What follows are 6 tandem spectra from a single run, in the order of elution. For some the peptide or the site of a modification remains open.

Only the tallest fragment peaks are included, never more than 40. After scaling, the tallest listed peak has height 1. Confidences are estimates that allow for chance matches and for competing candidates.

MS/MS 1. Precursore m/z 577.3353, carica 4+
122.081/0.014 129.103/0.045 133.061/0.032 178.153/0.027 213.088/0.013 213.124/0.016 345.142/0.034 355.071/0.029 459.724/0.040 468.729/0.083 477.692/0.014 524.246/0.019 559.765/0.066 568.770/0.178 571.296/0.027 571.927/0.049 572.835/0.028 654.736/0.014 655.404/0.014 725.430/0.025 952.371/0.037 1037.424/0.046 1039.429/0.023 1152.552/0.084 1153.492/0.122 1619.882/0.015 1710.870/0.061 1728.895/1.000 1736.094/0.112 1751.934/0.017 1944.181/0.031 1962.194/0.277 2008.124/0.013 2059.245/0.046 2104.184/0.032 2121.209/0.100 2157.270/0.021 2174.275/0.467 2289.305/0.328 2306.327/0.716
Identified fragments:
- 133.06: y1
- 345.14: y3
- 572.84: precursor-H2O++++
- 654.74: b17+++
- 725.43: b19+++
- 1736.09: b15
- 1751.93: y15
- 1944.18: b17-H2O
- 1962.19: b17
- 2008.12: y17
- 2059.25: b18
- 2104.18: y18-NH3
- 2121.21: y18
- 2174.28: b19
- 2306.33: precursor
Assignment: GKLKKPKNKDKDKKVPEPDN
ID confidence: fairly confident
Lower-ranked matches: none found
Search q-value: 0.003; Species: Homo sapiens; Order taken from the database: G1-K2, P6-V15, P16-E17

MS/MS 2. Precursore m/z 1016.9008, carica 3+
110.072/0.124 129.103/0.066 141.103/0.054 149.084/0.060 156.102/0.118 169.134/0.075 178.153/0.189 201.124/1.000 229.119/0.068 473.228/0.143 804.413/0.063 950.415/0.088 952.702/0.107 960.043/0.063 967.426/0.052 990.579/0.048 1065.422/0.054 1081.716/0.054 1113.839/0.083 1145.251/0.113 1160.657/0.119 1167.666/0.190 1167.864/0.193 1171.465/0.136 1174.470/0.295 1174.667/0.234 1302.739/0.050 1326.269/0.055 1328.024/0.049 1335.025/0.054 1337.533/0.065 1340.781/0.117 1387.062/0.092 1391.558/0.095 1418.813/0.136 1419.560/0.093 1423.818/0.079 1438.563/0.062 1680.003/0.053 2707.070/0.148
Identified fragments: no assignments
Assignment: no peptide assigned

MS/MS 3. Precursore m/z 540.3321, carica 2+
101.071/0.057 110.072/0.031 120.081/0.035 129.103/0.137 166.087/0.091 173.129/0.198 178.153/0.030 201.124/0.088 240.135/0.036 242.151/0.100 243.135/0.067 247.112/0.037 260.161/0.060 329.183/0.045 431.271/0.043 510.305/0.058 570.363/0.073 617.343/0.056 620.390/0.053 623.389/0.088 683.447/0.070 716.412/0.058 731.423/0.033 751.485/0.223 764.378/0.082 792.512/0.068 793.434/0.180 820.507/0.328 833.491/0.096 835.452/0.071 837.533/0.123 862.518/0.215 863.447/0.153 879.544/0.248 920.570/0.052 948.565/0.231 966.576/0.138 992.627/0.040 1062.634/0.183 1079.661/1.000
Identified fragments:
- 101.07: imm. Q
- 110.07: imm. H
- 242.15: b2
- 329.18: b3
- 510.31: y4
- 570.36: b5
- 623.39: y5
- 751.49: y6
- 820.51: y7-H2O
- 920.57: a8
- 948.57: b8
- 966.58: y8
- 1079.66: precursor
Assignment: LQSKLQIHL
ID confidence: leaning
Lower-ranked matches: SIQLHGAKLL [doubtful]

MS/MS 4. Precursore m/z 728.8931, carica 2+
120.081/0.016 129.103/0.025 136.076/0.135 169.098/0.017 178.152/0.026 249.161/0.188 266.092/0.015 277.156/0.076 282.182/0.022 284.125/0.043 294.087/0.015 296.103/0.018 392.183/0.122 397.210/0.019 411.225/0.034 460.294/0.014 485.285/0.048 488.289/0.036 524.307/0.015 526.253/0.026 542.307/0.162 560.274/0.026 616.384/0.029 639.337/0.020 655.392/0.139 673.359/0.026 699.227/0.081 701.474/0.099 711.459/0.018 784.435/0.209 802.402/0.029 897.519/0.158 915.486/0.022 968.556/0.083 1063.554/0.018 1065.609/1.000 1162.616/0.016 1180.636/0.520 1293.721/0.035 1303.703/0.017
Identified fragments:
- 136.08: imm. Y
- 169.10: int. PA
- 249.16: a2
- 277.16: b2
- 282.18: int. PAL
- 284.13: int. DPA
- 392.18: b3
- 397.21: int. LDPA
- 411.23: int. PALE
- 485.29: y4
- 524.31: y10-H2O++
- 542.31: y5
- 560.27: b5
- 655.39: y6
- 673.36: b6
- 784.44: y7
- 802.40: b7
- 897.52: y8
- 915.49: b8
- 968.56: y9
- 1065.61: y10
- 1162.62: y11-H2O
- 1180.64: y11
- 1293.72: y12
Assignment: YLDPALELGPRNV
ID confidence: confident
Lower-ranked matches: none found
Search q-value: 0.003; Species: Homo sapiens; Order taken from the database: P10-V13

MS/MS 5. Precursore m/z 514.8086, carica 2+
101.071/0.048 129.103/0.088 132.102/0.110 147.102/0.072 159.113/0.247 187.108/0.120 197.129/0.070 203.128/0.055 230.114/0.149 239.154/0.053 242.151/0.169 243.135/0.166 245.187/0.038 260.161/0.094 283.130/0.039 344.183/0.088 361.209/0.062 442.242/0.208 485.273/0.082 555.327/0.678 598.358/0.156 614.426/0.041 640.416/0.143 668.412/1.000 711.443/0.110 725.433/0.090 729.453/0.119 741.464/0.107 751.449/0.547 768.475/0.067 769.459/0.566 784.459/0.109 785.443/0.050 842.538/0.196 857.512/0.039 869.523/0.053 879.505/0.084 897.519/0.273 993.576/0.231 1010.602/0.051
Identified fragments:
- 101.07: imm. Q
- 132.10: y1
- 230.11: int. TQ
- 242.15: y2-H2O
- 243.14: y2-NH3
- 260.16: y2
- 344.18: y3-NH3
- 361.21: y3
- 555.33: b5
- 640.42: a6
- 668.41: b6
- 741.46: a7
- 751.45: b7-H2O
- 769.46: b7
- 869.52: a8
- 879.51: b8-H2O
- 897.52: b8
Assignment: EGLRVLTQL
ID confidence: confident
Lower-ranked matches: none found
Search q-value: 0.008; Species: Homo sapiens; Order taken from the database: E1-V5

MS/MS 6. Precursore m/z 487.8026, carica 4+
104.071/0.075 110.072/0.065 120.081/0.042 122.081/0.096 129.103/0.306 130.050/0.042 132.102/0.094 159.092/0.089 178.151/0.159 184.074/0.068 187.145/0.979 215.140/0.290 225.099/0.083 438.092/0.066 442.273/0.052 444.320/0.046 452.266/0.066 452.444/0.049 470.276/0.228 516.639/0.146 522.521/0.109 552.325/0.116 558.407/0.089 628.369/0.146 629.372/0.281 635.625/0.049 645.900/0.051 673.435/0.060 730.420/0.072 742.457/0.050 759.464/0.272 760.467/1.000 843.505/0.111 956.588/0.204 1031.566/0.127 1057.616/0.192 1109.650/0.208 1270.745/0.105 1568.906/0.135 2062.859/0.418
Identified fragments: no assignments
Assignment: none found

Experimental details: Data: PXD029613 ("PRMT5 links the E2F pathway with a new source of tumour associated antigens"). Taxon: Homo sapiens. HLA class I complexes immunoprecipitated with W6/32 antibody, eluted with acetic acid, peptides separated on ProSwift RP-1S into two pooled fractions (even/odd), label-free, Orbitrap Fusion Lumos. Enzyme: none (no digestion step). Instrument: Orbitrap Fusion Lumos.